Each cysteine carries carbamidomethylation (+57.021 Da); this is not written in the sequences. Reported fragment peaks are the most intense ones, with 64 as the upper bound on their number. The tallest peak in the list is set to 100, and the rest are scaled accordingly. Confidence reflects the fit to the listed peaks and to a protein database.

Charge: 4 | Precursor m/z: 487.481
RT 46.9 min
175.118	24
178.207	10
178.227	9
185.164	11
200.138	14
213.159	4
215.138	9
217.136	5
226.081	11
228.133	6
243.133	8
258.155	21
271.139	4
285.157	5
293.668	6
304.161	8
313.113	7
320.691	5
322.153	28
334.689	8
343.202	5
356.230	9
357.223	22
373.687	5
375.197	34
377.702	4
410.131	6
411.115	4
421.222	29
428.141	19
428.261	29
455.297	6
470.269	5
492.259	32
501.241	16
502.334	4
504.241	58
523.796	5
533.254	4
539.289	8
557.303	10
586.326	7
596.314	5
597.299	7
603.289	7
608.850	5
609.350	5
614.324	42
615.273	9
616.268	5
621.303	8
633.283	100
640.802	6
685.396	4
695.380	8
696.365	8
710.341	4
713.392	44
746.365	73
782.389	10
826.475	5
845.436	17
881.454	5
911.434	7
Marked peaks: 492.259 = y4; 428.261 = y4-CH4SO; 421.222 = y3; 322.153 = y2; 175.118 = y1; 357.223 = y3-CH4SO; 258.155 = y2-CH4SO; 428.141 = b4-H2O; 226.081 = b2-H2O; 557.303 = y5-CH4SO; 621.303 = y5; 603.289 = y5-H2O; 313.113 = b3-H2O
Matches: {"ENSDVK(gg)THGPFEAVM(ox)R": "90%"}
Monoisotopic mass: 1945.8952 Da | Protein: E3 ubiquitin-protein ligase RNF213 (RNF213, Q63HN8) | Protein's organism: Homo sapiens

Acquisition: The sample was obtained from Homo sapiens. Sample details: strain: HEK293T; material: cells; genotype: mysterin RING finger mutant (H4014N) overexpression; extract: K-ε-GG ubiquitin remnant peptide enrichment. For digestion, trypsin was used. The instrument in this experiment was Orbitrap Fusion Lumos; ions were fragmented by HCD.